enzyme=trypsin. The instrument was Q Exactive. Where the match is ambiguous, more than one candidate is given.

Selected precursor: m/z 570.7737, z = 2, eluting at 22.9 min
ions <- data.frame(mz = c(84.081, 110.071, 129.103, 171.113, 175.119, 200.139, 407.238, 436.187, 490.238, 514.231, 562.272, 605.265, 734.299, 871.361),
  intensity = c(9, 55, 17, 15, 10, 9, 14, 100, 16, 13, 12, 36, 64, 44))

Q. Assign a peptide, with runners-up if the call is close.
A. LGVHEDSNNR (0.99)

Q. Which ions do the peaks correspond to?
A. 436.19 = y7 2+; 734.30 = y6; 110.07 = imm. H; 871.36 = y7; 605.27 = y5; 490.24 = y4; 171.11 = b2; 407.24 = b4; 514.23 = y9 2+; 175.12 = y1

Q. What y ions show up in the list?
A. y1, y4, y5, y6, y7 and y9.